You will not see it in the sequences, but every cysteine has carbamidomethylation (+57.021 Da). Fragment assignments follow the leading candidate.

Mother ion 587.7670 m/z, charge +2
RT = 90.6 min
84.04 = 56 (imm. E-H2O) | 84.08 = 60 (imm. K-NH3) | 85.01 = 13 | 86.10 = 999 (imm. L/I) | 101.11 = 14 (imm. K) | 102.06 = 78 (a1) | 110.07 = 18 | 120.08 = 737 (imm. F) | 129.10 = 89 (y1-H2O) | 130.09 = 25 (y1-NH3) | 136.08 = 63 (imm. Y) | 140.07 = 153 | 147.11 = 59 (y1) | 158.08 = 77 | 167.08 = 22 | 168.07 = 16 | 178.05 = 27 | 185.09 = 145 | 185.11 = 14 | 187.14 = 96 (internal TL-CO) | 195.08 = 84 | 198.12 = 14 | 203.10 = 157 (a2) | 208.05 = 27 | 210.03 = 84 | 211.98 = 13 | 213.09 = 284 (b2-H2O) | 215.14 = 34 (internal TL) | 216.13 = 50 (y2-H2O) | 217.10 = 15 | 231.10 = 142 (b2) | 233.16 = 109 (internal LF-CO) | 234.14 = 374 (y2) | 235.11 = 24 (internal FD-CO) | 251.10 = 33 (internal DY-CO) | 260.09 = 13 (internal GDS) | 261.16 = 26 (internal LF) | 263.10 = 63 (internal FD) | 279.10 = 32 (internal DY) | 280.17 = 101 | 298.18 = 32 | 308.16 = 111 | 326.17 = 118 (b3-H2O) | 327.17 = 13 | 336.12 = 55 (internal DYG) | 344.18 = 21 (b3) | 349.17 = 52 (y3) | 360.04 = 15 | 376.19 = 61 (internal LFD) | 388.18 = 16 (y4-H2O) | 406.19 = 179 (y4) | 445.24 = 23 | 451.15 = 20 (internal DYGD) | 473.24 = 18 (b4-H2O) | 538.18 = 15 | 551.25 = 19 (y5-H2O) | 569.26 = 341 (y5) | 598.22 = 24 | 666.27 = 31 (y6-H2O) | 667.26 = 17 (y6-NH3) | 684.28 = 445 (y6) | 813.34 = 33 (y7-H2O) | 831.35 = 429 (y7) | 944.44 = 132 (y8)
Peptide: ETLFDYGDSK
Conf.: very strong
Modifications: none
Chemical formula: C52H75N11O20
Theoretical neutral mass: 1173.5190 Da
Precursor error: +0.4 ppm
Matched intensity: 84%
Backbone bonds with an ion: 8 of 9
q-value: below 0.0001
Protein match: Uncharacterized protein (LtaPh_3032500, A0A640KPI4)
Order not shown by the fragments: E1-T2

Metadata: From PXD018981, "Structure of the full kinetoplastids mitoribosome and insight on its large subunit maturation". Species listed for the study: Leishmania tarentolae and Trypanosoma cruzi cruzi. Digestion: trypsin. Mass spectrometer used: Q Exactive.